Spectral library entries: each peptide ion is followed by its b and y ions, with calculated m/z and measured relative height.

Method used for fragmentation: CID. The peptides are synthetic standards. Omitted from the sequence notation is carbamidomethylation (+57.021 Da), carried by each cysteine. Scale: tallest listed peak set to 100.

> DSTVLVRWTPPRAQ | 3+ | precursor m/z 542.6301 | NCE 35
[187.61, 1] y3++
[203.07, 2] b2
[218.11, 1] y2
[236.14, 1] y4++
[284.66, 15] y5++
[304.11, 5] b3
[335.19, 1] y6++
[374.21, 1] y3
[386.22, 5] b7++
[403.18, 9] b4
[428.23, 1] y7++
[471.27, 10] y4
[479.26, 6] b8++
[506.28, 14] y8++
[516.27, 19] b5
[529.79, 34] b9++
[555.81, 23] y9++
[568.32, 85] y5
[578.31, 2] b10++
[612.35, 100] y10++
[615.33, 3] b6
[626.84, 1] b11++
[661.89, 78] y11++
[669.37, 5] y6
[712.41, 27] y12++
[740.41, 7] b13++
[771.44, 2] b7
[855.45, 4] y7
[957.52, 1] b8
[1058.56, 4] b9

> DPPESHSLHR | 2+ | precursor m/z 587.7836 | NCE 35
[175.12, 1] y1
[213.09, 1] b2
[310.14, 1] b3
[312.18, 1] y2
[325.18, 1] y5++
[425.26, 1] y3
[432.20, 1] b8++
[433.22, 1] y7++
[439.18, 1] b4
[481.74, 2] y8++
[500.73, 1] b9++
[512.29, 1] y4
[526.21, 1] b5
[530.27, 100] y9++
[649.35, 1] y5
[663.27, 1] b6
[736.38, 1] y6
[750.31, 1] b7
[863.39, 1] b8
[865.43, 1] y7
[962.48, 1] y8
[1000.45, 1] b9

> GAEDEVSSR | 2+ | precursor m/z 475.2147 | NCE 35
[129.07, 1] b2
[175.12, 4] y1
[258.11, 12] b3
[262.15, 24] y2
[289.15, 1] y5++
[346.66, 2] y6++
[349.18, 100] y3
[373.14, 16] b4
[411.19, 58] y7++
[446.70, 8] y8++
[448.25, 62] y4
[502.18, 29] b5
[577.29, 24] y5
[601.25, 50] b6
[688.28, 14] b7
[692.32, 59] y6
[775.31, 4] b8
[821.36, 23] y7
[892.40, 1] y8

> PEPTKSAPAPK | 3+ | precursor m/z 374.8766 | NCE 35
[147.11, 2] y1
[206.63, 12] y4++
[227.10, 33] b2
[242.15, 1] y5++
[244.17, 8] y2
[277.15, 6] b5++
[285.67, 2] y6++
[315.20, 1] y3
[320.67, 2] b6++
[324.16, 1] b3
[349.71, 2] y7++
[356.19, 8] b7++
[400.24, 2] y8++
[404.71, 1] b8++
[412.26, 28] y4
[425.20, 5] b4
[440.23, 23] b9++
[448.76, 100] y9++
[483.29, 7] y5
[488.76, 3] b10++
[513.28, 5] y10++
[553.30, 10] b5
[570.32, 15] y6
[640.33, 1] b6
[698.42, 2] y7
[711.37, 1] b7
[799.47, 1] y8
[808.42, 1] b8
[879.46, 1] b9

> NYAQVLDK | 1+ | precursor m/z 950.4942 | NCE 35
[278.11, 16] b2
[349.15, 40] b3
[375.22, 22] y3
[474.29, 40] y4
[477.21, 32] b4
[576.28, 100] b5
[602.35, 23] y5
[673.39, 48] y6
[689.36, 38] b6
[804.39, 40] b7
[836.45, 16] y7